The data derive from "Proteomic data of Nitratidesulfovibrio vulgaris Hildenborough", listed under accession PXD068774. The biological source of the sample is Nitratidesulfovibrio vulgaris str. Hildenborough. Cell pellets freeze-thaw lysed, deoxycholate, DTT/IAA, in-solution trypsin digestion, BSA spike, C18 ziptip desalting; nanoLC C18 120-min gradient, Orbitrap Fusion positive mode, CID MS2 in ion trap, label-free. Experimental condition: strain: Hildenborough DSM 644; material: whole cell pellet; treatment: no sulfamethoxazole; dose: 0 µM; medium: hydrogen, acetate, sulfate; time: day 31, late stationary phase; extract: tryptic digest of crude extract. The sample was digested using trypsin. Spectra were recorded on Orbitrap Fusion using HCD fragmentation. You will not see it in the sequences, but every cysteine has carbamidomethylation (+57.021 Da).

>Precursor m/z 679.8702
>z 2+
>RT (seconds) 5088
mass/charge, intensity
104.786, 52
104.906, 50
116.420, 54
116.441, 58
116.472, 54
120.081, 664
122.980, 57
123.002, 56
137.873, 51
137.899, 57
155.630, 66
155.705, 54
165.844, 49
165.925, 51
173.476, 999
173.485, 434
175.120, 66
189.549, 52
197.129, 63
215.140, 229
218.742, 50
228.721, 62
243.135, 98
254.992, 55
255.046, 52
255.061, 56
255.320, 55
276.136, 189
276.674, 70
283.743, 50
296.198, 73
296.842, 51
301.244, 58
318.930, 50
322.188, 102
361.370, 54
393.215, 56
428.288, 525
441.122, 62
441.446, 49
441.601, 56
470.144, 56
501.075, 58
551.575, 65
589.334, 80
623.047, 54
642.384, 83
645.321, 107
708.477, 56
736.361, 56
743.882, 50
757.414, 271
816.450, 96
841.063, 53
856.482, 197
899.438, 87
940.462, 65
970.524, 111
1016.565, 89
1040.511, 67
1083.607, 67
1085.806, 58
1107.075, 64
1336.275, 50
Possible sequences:
* AGFLNVDVDPLAK	0.99
Monoisotopic mass: 1357.7242 Da | Precursor mass error: +1.2 ppm | Matched intensity: 30% | Cleavages seen: 6 of 12 | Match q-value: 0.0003 | Protein: Conserved domain protein (DVU_3015, Q726U1) | Position in protein: 14-26 | Neutral mass: 1357.726 Da | Residues whose order the peaks leave open: A1-F3, V8-D9, P10-K13
Peak assignments: y4 428.288 | y6 642.384 | y7 757.414 | y8 856.482 | y9 970.524 | y10 1083.607 | b3 276.136 | imm(F) 120.081